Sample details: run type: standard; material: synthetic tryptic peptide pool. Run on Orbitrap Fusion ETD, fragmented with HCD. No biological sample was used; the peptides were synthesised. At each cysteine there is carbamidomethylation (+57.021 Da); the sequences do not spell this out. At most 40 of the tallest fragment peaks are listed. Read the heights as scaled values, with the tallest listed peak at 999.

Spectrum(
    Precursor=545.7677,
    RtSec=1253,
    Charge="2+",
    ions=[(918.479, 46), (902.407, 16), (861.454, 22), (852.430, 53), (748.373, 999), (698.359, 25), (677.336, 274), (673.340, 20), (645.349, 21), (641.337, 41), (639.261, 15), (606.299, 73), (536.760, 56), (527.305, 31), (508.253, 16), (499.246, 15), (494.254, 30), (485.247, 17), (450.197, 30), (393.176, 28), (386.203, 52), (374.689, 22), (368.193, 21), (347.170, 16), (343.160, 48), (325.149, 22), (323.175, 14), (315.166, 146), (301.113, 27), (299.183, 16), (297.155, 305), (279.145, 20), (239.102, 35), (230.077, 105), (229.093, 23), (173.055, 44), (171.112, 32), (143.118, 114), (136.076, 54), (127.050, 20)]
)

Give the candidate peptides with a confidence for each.
GDGIAARGPGYG
Assignment confidence: 0.99
Competing matches: none

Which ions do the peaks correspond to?
y2: 239.102
y4: 393.176
y5: 450.197
y6: 606.299
y7: 677.336
y8: 748.373
y8²⁺: 374.689
y9: 861.454
y10: 918.479
b2: 173.055
b3: 230.077
b4: 343.160
b7: 641.337
b8: 698.359
b10: 852.430
b11²⁺: 508.253
b4-H2O: 325.149
b11-H2O²⁺: 499.246
a4: 315.166
prec-H2O²⁺: 536.760
internal GI-CO: 143.118
internal GI: 171.112
internal AAR: 299.183
Y immonium: 136.076

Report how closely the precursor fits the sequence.
Against the calculated m/z of 545.7674, the error is +0.5 ppm.

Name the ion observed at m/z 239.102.
m/z: 239.102 | Ion: y2 | Description: the last 2 residues (YG), charge 1+

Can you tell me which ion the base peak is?
Peak at m/z 748.373, assigned y8: the last 8 residues (AARGPGYG), charge 1+.